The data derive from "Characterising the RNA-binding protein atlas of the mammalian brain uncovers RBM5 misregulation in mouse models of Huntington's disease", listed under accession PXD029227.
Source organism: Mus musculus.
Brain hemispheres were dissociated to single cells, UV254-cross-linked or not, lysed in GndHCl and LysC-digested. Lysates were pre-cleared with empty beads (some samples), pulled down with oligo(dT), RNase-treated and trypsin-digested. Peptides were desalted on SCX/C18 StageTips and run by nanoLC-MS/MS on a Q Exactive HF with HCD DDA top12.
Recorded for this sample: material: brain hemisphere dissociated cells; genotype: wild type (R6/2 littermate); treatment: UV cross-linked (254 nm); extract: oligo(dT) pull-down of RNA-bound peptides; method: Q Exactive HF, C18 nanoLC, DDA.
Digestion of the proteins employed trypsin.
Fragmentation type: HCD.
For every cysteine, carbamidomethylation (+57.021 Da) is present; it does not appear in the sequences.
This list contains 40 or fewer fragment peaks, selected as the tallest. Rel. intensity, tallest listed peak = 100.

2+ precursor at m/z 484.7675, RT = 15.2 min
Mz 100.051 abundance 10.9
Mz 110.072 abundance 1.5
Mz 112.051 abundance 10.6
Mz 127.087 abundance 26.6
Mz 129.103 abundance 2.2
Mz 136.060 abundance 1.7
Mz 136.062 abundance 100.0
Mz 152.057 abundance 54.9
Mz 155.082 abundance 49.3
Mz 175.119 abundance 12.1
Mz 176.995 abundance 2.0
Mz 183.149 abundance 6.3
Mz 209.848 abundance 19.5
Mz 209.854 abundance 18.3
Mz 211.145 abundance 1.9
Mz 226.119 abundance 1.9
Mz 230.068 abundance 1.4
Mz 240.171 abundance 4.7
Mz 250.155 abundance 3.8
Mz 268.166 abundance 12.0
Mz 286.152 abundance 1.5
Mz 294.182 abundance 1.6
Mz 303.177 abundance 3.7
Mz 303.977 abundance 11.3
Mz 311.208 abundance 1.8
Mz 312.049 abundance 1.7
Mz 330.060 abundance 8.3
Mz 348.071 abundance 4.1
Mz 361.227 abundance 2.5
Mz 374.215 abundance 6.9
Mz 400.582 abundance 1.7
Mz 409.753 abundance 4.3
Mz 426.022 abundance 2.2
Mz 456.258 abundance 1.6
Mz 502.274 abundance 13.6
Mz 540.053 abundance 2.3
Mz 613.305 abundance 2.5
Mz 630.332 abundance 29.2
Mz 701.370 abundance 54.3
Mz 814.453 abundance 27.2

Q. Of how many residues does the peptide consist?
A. 9 residues in total.

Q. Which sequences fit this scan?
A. {"GPLAQQAQR": 0.99}

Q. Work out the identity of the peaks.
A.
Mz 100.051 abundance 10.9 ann ?
Mz 110.072 abundance 1.5 ann ?
Mz 112.051 abundance 10.6 ann ?
Mz 127.087 abundance 26.6 ann a2
Mz 129.103 abundance 2.2 ann ?
Mz 136.060 abundance 1.7 ann ?
Mz 136.062 abundance 100.0 ann ?
Mz 152.057 abundance 54.9 ann ?
Mz 155.082 abundance 49.3 ann b2
Mz 175.119 abundance 12.1 ann y1
Mz 176.995 abundance 2.0 ann ?
Mz 183.149 abundance 6.3 ann int. PL-CO
Mz 209.848 abundance 19.5 ann ?
Mz 209.854 abundance 18.3 ann ?
Mz 211.145 abundance 1.9 ann int. PL
Mz 226.119 abundance 1.9 ann ?
Mz 230.068 abundance 1.4 ann ?
Mz 240.171 abundance 4.7 ann a3
Mz 250.155 abundance 3.8 ann b3-H2O
Mz 268.166 abundance 12.0 ann b3
Mz 286.152 abundance 1.5 ann y2-NH3
Mz 294.182 abundance 1.6 ann ?
Mz 303.177 abundance 3.7 ann y2
Mz 303.977 abundance 11.3 ann ?
Mz 311.208 abundance 1.8 ann ?
Mz 312.049 abundance 1.7 ann ?
Mz 330.060 abundance 8.3 ann ?
Mz 348.071 abundance 4.1 ann ?
Mz 361.227 abundance 2.5 ann ?
Mz 374.215 abundance 6.9 ann y3
Mz 400.582 abundance 1.7 ann ?
Mz 409.753 abundance 4.3 ann ?
Mz 426.022 abundance 2.2 ann ?
Mz 456.258 abundance 1.6 ann y8++
Mz 502.274 abundance 13.6 ann y4
Mz 540.053 abundance 2.3 ann ?
Mz 613.305 abundance 2.5 ann y5-NH3
Mz 630.332 abundance 29.2 ann y5
Mz 701.370 abundance 54.3 ann y6
Mz 814.453 abundance 27.2 ann y7

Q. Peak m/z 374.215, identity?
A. What appears at m/z 374.215 is y3, namely the last 3 residues (AQR), charge 1+.